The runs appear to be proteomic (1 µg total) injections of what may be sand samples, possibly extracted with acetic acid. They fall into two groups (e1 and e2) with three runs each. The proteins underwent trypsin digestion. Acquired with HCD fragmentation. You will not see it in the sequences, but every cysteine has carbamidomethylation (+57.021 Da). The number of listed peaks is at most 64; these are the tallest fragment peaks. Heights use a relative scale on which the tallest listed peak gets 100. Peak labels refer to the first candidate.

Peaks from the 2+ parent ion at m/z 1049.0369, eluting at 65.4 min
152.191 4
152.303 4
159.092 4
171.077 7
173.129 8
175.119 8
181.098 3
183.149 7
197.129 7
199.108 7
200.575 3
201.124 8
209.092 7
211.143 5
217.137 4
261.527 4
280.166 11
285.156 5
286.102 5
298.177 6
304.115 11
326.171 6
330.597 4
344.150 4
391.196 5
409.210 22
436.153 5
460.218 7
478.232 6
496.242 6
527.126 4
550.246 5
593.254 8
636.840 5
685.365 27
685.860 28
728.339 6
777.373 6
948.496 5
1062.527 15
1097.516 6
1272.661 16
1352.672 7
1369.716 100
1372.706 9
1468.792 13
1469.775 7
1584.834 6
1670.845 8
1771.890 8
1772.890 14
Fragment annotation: 175.119 y1, 1062.527 y8, 1272.661 y10, 636.840 y10(2+), 1369.716 y11, 685.365 y11(2+), 1468.792 y12, 1670.845 y14, 1771.890 y15, 326.171 b3, 728.339 b7, 209.092 b2-18, 409.210 b4-18, 496.242 b5-18, 199.108 a2, 298.177 a3, 173.129 internal VT-28, 183.149 internal PI-28, 197.129 internal PV, 201.124 internal VT, 211.143 internal PI, 286.102 internal TSD-18, 304.115 internal TSD, 685.860 y11(2+)+i, 1772.890 y15+i
Putative peptide: EPVTSDVPPIGYEIYYVR
Confidence: probable, 90%
Competing matches: -
Molecular formula: C98H145N21O30
Theoretical neutral mass: 2096.0466 Da
Mass error: +6.0 ppm
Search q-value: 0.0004
Residues the ladder does not order: E1-V3, S5-D6, P9-I10, G11-V17